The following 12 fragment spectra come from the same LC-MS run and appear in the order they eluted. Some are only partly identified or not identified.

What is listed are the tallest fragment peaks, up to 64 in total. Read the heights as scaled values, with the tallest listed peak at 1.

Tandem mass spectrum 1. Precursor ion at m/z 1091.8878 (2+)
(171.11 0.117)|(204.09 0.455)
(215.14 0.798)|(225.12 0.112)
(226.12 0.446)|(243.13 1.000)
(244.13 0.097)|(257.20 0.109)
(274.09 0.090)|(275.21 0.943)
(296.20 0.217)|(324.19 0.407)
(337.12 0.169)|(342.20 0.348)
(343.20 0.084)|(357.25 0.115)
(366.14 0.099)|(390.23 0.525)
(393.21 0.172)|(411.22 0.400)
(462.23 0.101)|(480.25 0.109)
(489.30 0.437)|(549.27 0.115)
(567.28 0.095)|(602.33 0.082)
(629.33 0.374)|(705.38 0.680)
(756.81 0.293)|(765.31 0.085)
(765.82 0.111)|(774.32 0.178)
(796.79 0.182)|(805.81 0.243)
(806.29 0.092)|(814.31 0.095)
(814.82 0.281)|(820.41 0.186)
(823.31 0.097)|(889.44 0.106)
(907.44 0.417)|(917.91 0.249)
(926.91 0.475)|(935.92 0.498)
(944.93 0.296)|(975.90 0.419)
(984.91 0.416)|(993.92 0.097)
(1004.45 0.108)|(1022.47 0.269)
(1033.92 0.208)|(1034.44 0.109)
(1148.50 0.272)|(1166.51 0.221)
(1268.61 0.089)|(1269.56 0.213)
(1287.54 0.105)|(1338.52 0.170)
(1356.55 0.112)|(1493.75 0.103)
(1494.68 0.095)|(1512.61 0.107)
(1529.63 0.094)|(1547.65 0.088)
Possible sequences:
1. ELVS[+79.9663]S[+79.9663]SSS[+79.9663]GSDSDSEVDKK: 0.20
2. ELVS[+79.9663]S[+79.9663]S[+79.9663]SSGSDSDSEVDKK: 0.15
3. ELVS[+79.9663]SS[+79.9663]S[+79.9663]SGSDSDSEVDKK: 0.15
4. ELVS[+79.9663]SS[+79.9663]SS[+79.9663]GSDSDSEVDKK: 0.10
5. another sequence or form: 0.40
The fragments leave the site open.
Annotation (first sequence):
243.13	b2
275.21	y2
215.14	a2
705.38	y6
390.23	y3
489.30	y4
907.44	y8
324.19	b3-H2O
411.22	b4-H3PO4
342.20	b3
1148.50	y11-H2O
1022.47	y9
1166.51	y11
820.41	y7
225.12	b2-H2O
257.20	y2-H2O
1004.45	y9-H2O
343.20	internal-VDK

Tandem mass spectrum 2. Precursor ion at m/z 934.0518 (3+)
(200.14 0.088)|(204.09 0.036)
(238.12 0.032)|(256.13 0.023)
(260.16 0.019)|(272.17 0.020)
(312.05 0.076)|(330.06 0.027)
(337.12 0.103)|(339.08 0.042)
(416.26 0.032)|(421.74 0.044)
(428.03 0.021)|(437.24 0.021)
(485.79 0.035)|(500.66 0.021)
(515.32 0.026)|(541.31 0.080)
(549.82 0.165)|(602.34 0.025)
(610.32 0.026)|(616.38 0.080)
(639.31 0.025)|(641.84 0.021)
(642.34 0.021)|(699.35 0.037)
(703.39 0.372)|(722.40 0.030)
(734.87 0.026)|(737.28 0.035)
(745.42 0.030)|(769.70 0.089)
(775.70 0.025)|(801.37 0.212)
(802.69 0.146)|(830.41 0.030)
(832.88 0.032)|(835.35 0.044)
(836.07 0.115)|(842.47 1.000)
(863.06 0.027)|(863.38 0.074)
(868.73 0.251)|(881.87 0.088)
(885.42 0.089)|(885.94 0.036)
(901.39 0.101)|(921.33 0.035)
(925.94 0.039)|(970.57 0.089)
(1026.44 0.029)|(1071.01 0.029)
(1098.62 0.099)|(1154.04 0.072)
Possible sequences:
1. KAPS[+79.9663]ASDS[+79.9663]DSKADS[+79.9663]DGAKPETVAVAR: 0.45
2. KAPSAS[+79.9663]DS[+79.9663]DSKADS[+79.9663]DGAKPETVAVAR: 0.30
3. KAPS[+79.9663]ASDSDS[+79.9663]KADS[+79.9663]DGAKPETVAVAR: 0.10
4. KAPSAS[+79.9663]DSDS[+79.9663]KADS[+79.9663]DGAKPETVAVAR: 0.05
The fragments leave the site open.
Annotation (first sequence):
842.47	y8
549.82	y11²⁺
901.39	precursor-H3PO4³⁺
1098.62	y11
970.57	y9
200.14	b2
541.31	y11-NH3²⁺
616.38	y6
421.74	y8²⁺
699.35	y14-H3PO4²⁺
485.79	y9²⁺
737.28	b7
921.33	b9-H3PO4
416.26	y4
745.42	y7
515.32	y5
734.87	y15-H3PO4²⁺
639.31	b7-H3PO4
437.24	b5-H3PO4
642.34	y13-H3PO4²⁺ 13C
641.84	y13-H3PO4²⁺

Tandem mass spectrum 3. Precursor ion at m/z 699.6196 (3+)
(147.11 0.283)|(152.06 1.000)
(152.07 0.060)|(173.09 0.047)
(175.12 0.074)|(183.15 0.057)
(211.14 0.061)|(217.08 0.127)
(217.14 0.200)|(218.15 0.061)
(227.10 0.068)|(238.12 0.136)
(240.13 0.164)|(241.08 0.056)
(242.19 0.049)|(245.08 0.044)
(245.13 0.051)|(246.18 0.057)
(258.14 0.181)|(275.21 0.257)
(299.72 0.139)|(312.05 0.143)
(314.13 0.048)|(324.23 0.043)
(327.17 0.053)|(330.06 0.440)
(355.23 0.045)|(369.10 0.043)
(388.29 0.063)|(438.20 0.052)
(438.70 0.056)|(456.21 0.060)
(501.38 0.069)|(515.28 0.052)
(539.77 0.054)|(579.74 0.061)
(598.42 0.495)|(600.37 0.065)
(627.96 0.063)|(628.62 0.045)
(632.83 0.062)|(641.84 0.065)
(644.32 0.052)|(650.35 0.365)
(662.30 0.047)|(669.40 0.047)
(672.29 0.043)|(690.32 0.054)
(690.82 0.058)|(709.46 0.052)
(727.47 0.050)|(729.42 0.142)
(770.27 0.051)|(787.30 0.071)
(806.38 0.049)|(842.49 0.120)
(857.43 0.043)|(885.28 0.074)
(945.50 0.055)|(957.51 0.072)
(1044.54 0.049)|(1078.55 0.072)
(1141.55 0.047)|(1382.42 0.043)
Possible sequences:
1. KES[+79.9663]ESEDS[+79.9663]SDDEPLIKK via the M+1 peak: 0.65
2. KESES[+79.9663]EDS[+79.9663]SDDEPLIKK via the M+1 peak: 0.15
3. KES[+79.9663]ESEDSS[+79.9663]DDEPLIKK via the M+1 peak: 0.15
The fragments leave the site open.
Annotation (first sequence):
598.42	y5
147.11	y1
275.21	y2
258.14	b2
240.13	b2-H2O
299.72	y5²⁺
842.49	y7
885.28	b7
957.51	y8
787.30	b7-H3PO4
501.38	y4
388.29	y3
456.21	b4-H3PO4
327.17	b3-H3PO4
709.46	y6-H2O
770.27	b6
727.47	y6
1044.54	y9
355.23	y6-H2O²⁺
324.23	internal-PLI
672.29	b6-H3PO4

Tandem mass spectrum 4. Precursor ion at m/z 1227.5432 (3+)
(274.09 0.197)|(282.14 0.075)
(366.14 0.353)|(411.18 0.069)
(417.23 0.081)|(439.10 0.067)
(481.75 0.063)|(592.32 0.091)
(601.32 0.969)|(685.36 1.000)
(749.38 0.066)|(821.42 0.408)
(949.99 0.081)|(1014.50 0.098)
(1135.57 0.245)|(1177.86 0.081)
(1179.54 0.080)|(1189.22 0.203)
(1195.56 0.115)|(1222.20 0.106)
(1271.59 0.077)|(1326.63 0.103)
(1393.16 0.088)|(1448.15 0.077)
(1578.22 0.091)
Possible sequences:
1. EVAENQQN[+0.9840]QS[+79.9663]SDLEEEKGSQPAPAAESQSSLRR: 0.25
2. EVAEN[+0.9840]QQNQS[+79.9663]SDLEEEKGSQPAPAAESQSSLRR: 0.20
3. EVAENQQNQS[+79.9663]SDLEEEKGSQPAPAAESQSSLRR via the M+1 peak: 0.10
4. EVAENQQNQSS[+79.9663]DLEEEKGSQPAPAAESQSSLRR via the M+1 peak: 0.10
5. another sequence or form: 0.35
Annotation (first sequence):
685.36	y13²⁺
601.32	y11²⁺
821.42	y16²⁺
1135.57	y21²⁺
1014.50	y19²⁺
592.32	y11-H2O²⁺
949.99	y18²⁺
417.23	y7²⁺
282.14	b3-H2O
411.18	b4-H2O
749.38	y14²⁺
481.75	y8²⁺

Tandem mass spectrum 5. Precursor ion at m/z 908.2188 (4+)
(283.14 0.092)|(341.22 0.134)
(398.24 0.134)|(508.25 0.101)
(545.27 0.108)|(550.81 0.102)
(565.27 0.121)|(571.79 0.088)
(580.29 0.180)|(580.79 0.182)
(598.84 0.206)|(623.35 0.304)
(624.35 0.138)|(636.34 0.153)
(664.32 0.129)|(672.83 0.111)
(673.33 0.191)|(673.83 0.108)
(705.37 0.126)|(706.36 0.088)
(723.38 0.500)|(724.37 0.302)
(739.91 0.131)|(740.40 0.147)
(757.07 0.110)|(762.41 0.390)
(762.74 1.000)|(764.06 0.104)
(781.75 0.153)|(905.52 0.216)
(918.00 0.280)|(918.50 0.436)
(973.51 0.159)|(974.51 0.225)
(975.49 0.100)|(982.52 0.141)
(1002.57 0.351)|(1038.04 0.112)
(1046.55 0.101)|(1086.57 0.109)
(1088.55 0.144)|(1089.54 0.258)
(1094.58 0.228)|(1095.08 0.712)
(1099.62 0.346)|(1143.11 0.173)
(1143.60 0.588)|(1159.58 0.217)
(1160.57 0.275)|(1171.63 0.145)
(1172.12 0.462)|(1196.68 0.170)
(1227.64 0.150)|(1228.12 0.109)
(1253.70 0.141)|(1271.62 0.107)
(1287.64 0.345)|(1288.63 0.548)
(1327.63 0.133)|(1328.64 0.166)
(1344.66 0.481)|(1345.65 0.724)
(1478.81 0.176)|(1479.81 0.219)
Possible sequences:
1. KPQGPQSPPGNAQGPPQQGGN[+0.9840]KPQGPPPPGKPQGPPK: 0.55
2. KPQGPQSPPGNAQGPPQQ[+0.9840]GGNKPQGPPPPGKPQGPPK: 0.25
3. KPQGPQSPPGNAQGPPQQGGNKPQ[+0.9840]GPPPPGKPQGPPK: 0.05
The fragments leave the site open.
Annotation (first sequence):
762.74	y23³⁺
1095.08	y22²⁺
1143.60	y23²⁺
723.38	b7
1344.66	b14
1172.12	y24²⁺
918.50	y19²⁺
1002.57	y10
1099.62	y11
1287.64	b13
623.35	y6
974.51	b10
1479.81	y15 13C
1159.58	b12
905.52	y9
598.84	y12²⁺
580.79	b12²⁺ 13C
580.29	b12²⁺
1478.81	y15
1196.68	y12
1328.64	b14-NH3 13C
636.34	b6
781.75	y24³⁺
1227.64	y25-NH3²⁺
740.40	y15²⁺ 13C
1088.55	b11
1253.70	y13
982.52	y20²⁺
341.22	y3
398.24	y4
1327.63	b14-NH3
739.91	y15²⁺
664.32	b14-NH3²⁺
705.37	b7-H2O
565.27	internal-PPGNAQ
1038.04	y21-NH3²⁺
672.83	b14²⁺
1086.57	y22-NH3²⁺
508.25	internal-PQGPQ
1046.55	y21²⁺
283.14	internal-PQG
706.36	b7-NH3
571.79	b12-NH3²⁺

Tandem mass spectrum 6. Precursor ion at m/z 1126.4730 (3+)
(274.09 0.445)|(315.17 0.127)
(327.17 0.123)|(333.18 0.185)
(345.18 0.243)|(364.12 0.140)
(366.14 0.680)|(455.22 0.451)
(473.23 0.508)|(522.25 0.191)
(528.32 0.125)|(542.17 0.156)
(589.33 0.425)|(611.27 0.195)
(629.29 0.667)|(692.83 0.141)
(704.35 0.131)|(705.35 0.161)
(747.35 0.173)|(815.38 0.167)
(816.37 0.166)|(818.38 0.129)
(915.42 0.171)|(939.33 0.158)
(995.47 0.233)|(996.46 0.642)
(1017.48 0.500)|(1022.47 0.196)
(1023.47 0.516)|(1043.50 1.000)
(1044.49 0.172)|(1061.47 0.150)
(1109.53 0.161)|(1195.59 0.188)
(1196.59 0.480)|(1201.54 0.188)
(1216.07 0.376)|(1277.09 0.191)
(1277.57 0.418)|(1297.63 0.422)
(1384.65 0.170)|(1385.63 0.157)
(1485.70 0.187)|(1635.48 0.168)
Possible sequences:
1. SEKQS[+79.9663]SPDQVS[+79.9663]PVSEM[+15.9949]TSTSLYQ[+0.9840]DKQEGK: 0.60
2. SEKQSS[+79.9663]PDQVS[+79.9663]PVSEM[+15.9949]TSTSLYQDKQEGK via the M+1 peak: 0.20
3. another sequence or form: 0.20
Annotation (first sequence):
629.29	b6-H3PO4
996.46	y8
473.23	b4
1196.59	y10
455.22	b4-H2O
589.33	y5
1297.63	y11
345.18	b3
1277.09	y23-H3PO4²⁺
1485.70	y13
333.18	y3
1384.65	y12
815.38	y7-H2O
816.37	y7-NH3
692.83	y12²⁺
704.35	y6
315.17	y3-H2O
327.17	b3-H2O

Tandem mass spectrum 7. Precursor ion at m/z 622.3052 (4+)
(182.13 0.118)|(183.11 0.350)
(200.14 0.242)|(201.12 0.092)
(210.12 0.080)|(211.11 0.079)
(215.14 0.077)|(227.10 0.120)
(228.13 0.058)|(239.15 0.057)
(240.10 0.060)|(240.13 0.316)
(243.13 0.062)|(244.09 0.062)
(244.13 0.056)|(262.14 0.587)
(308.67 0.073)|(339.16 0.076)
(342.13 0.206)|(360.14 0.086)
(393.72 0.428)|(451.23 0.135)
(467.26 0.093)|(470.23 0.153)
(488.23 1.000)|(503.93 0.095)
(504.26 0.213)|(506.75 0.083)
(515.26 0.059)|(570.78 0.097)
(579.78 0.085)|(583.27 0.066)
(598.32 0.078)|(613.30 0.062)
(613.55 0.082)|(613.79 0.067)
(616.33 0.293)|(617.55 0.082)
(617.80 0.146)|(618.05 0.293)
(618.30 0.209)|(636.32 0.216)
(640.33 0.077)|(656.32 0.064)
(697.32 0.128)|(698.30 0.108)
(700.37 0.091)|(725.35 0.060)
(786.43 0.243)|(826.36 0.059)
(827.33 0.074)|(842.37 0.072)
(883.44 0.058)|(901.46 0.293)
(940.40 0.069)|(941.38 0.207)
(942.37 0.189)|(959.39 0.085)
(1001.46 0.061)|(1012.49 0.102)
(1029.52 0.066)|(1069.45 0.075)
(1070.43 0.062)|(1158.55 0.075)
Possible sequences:
1. QVEKN[+0.9840]DEDQKIEQDGIKPEDK: 0.95
Annotation:
488.23	y4
262.14	y2
393.72	y7²⁺
618.05	precursor-NH3⁴⁺
901.46	y8
616.33	y5
786.43	y7
200.14	a2
636.32	y11²⁺
618.30	precursor-NH3⁴⁺ 13C
941.38	b8-H2O
342.13	internal-PED
942.37	b8-NH3
470.23	y4-H2O
617.80	precursor-H2O⁴⁺
451.23	y8²⁺
697.32	b6-H2O
227.10	internal-PE
698.30	b6-NH3
1012.49	y9-NH3
570.78	y10-H2O²⁺
467.26	y12³⁺
700.37	y12²⁺
959.39	b8
579.78	y10²⁺
506.75	y9-NH3²⁺
210.12	b2-H2O
211.11	b2-NH3
598.32	y5-H2O
215.14	internal-IE-CO
339.16	b3-H2O
1158.55	y10
1069.45	b9-H2O
827.33	b7-NH3
308.67	y5²⁺
842.37	b14-NH3²⁺
1029.52	y9
583.27	b5-NH3
1070.43	b9-NH3
244.09	internal-DQ
243.13	internal-IE
1001.46	y17²⁺
515.26	y9²⁺
826.36	b7-H2O
883.44	y8-H2O
228.13	b2
244.13	y2-H2O

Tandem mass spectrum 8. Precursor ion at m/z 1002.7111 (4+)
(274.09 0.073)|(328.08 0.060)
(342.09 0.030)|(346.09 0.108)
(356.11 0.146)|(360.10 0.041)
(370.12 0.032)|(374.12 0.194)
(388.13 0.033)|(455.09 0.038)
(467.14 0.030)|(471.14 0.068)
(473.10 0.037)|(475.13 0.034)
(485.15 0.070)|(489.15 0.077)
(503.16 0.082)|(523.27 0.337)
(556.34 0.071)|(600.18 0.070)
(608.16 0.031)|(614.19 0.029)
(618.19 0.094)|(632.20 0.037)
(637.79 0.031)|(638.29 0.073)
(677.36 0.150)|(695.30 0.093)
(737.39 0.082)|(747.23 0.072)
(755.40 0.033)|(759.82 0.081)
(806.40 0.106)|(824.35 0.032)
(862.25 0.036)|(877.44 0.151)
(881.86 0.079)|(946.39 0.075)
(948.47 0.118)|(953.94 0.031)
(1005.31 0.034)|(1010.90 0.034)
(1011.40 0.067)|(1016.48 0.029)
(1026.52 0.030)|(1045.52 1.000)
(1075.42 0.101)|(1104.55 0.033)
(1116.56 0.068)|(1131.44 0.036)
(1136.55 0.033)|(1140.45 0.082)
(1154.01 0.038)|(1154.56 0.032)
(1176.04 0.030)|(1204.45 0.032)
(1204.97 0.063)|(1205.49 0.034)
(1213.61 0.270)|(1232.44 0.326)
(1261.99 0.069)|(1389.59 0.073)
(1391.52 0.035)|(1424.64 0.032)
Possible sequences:
1. EKPKEVAEN[+0.9840]QQNQS[+79.9663]SDLEEEKGSQPAPAAESQSSLR via the M+1 peak: 0.50
2. EKPKEVAENQQNQSSDLEEEKGS[+79.9663]QPAPAAESQSSLR via the M+2 peak: 0.10
3. EKPKEVAENQQNQSS[+79.9663]DLEEEKGSQPAPAAESQSSLR via the M+2 peak: 0.10
4. EKPKEVAENQQNQS[+79.9663]SDLEEEKGSQPAPAAESQSSLR via the M+2 peak: 0.05
5. another sequence or form: 0.25
Annotation (first sequence):
1045.52	y10
523.27	y10²⁺
1213.61	y12
877.44	y8
677.36	y6
948.47	y9
806.40	y7
1116.56	y11
1136.55	b10-H2O
388.13	internal-EEE
370.12	internal-EEE-H2O
1154.56	b10
1026.52	b9

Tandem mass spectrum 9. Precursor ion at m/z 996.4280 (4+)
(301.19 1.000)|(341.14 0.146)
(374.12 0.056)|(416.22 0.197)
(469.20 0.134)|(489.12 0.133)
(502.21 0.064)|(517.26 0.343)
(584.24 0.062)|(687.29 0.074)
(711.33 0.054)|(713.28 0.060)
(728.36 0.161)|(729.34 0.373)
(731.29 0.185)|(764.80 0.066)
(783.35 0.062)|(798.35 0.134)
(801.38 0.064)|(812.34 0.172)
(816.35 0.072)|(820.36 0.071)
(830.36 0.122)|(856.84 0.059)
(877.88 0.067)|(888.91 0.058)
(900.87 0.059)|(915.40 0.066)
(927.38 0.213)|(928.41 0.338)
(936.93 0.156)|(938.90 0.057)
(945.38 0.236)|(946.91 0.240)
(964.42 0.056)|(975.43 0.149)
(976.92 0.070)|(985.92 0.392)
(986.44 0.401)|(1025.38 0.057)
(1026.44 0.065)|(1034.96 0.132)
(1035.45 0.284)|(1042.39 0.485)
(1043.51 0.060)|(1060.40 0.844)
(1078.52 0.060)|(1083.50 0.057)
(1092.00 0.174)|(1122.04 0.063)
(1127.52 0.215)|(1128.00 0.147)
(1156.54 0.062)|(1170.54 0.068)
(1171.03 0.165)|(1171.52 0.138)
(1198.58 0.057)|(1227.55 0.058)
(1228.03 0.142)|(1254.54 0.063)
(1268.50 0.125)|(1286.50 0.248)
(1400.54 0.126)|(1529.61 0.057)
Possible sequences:
1. EDEKGGDVDDPENQNSALVDT[+79.9663]DASGGLTKESPDTN[+0.9840]GPK: 0.90
Annotation:
301.19	y3
1060.40	b10
1042.39	b10-H2O
985.92	y19²⁺
729.34	y7
517.26	y5
928.41	y18²⁺
1035.45	y20²⁺
1286.50	b12
945.38	b9
1127.52	y22²⁺
927.38	b9-H2O
416.22	y4
731.29	b7
1092.00	y21²⁺
812.34	b8-H2O
1171.03	y23²⁺
936.93	y19-H3PO4²⁺
341.14	internal-PEN
1228.03	y24²⁺
798.35	y8-H2O
469.20	internal-PENQ
1400.54	b13
1268.50	b12-H2O
830.36	b8
976.92	y19-H2O²⁺
764.80	b14²⁺
1026.44	y20-H2O²⁺
502.21	b4
1122.04	y23-H3PO4²⁺
1156.54	y11-H2O
713.28	b7-H2O
1078.52	y22-H3PO4²⁺
900.87	b17²⁺
856.84	b16-NH3²⁺
1083.50	y21-NH3²⁺
374.12	b3
711.33	y7-H2O

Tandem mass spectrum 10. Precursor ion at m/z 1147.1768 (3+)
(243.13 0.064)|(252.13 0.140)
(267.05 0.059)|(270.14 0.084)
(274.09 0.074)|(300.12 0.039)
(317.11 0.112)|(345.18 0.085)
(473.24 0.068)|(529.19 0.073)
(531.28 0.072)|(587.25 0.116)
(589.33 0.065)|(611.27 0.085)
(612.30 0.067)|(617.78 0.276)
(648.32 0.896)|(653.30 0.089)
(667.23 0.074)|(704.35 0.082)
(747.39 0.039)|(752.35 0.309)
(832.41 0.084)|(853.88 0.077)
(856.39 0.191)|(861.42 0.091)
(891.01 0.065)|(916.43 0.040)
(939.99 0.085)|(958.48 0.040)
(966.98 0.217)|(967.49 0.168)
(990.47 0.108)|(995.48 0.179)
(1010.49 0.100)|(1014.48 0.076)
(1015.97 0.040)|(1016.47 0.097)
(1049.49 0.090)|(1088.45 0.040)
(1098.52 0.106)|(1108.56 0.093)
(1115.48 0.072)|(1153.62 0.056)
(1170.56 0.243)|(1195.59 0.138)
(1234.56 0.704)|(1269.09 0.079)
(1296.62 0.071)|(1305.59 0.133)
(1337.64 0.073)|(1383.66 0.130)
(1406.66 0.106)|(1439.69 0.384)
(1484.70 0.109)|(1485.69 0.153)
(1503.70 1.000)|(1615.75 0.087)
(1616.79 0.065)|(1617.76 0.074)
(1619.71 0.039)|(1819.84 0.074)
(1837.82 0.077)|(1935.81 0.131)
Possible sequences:
1. GGDSPDSS[+79.9663]PEEQKSVIEIPTAPM[+15.9949]ENVPSTESK via the M+1 peak: 0.55
2. GGDSPDSSPEEQKS[+79.9663]VIEIPTAPM[+15.9949]ENVPSTESK via the M+1 peak: 0.15
3. GGDSPDS[+79.9663]SPEEQKSVIEIPTAPM[+15.9949]ENVPSTESK via the M+1 peak: 0.15
4. another sequence or form: 0.15
The fragments leave the site open.
Annotation (first sequence):
1503.70	y14
648.32	y6
1234.56	y11
1439.69	y14-CH4SO
752.35	y14²⁺
617.78	y11²⁺
1170.56	y11-CH4SO
1485.69	y14-H2O
252.13	internal-PTA-H2O
1305.59	y12
1935.81	b18
587.25	internal-PM[+15.9949]ENV
317.11	b4
990.47	y9
1406.66	y13
861.42	y8
653.30	y12²⁺
345.18	y3-H2O
270.14	internal-PTA
529.19	b6
473.24	internal-EQKS
612.30	internal-PEEQK
1616.79	y15
243.13	internal-IE
747.39	y7
300.12	internal-DSP

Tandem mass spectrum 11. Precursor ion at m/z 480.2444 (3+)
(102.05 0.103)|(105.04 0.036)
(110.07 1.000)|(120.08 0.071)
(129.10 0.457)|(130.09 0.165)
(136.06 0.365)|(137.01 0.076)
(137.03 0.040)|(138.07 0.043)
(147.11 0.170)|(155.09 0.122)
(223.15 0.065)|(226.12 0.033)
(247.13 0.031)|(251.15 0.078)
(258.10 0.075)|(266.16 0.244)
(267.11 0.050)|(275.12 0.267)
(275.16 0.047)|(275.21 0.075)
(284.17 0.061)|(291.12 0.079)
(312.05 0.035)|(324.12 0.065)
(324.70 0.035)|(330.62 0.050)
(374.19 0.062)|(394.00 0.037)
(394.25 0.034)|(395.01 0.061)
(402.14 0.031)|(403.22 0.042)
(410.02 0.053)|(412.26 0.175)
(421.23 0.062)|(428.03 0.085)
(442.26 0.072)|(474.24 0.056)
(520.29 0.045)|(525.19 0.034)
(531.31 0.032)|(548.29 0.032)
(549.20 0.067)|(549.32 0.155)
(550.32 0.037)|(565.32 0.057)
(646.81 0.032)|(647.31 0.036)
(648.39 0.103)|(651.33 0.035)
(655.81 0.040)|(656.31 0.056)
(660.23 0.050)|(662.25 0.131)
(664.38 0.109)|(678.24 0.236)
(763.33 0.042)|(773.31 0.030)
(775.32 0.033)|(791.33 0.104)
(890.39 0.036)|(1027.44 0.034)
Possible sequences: unassigned

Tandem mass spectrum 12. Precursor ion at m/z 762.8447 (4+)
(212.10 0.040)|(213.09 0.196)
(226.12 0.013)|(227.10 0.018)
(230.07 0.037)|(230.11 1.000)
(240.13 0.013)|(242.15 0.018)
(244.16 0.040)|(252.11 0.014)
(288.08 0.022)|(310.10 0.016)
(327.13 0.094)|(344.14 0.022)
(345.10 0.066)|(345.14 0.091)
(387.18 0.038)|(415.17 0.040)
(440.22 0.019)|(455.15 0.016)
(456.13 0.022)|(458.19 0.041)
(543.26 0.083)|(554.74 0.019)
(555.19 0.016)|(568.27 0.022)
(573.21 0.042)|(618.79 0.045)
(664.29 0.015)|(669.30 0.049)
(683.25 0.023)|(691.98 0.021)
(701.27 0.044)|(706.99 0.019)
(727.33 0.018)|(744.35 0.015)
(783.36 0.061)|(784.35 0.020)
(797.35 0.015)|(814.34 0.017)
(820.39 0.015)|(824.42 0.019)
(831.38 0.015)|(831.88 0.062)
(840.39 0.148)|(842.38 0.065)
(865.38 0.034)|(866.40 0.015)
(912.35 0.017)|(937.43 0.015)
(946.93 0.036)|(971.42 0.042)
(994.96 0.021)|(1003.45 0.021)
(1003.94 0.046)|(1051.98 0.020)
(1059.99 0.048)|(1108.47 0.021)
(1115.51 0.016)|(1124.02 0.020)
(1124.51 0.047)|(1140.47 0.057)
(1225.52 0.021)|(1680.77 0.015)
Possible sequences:
1. HGGYKPSDEHKTDLNPDNLQGGDDLDPN: 0.99
Annotation:
230.11	y2
213.09	y2-NH3
840.39	b15²⁺
327.13	y3-H2O
345.14	y3
543.26	b5
345.10	internal-GGDD
842.38	b8
831.88	b15-NH3²⁺
783.36	b14²⁺
1140.47	y11-NH3
669.30	b12²⁺
1059.99	b19²⁺
618.79	b11²⁺
971.42	b9
212.10	y2-H2O
415.17	b4
387.18	a4
230.07	internal-DN
568.27	internal-PDNLQ
344.14	internal-DDL
288.08	internal-GDD
1003.45	b18²⁺
1108.47	b10
1124.02	b20²⁺
440.22	y4-H2O
554.74	b10²⁺
706.99	b19³⁺
242.15	internal-LQ
1115.51	b20-NH3²⁺
937.43	b17-H2O²⁺
831.38	b15-H2O²⁺
252.11	b3

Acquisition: Species listed for the study: Macaca mulatta and Rattus norvegicus. Recorded for this sample: material: dorsolateral prefrontal cortex; time: 19.5 years of age; age group: aged, low tau phosphorylation; extract: heat-stable fraction, TiO2 phosphopeptide enrichment. Digestion was done with trypsin. The measurements were made on Q Exactive.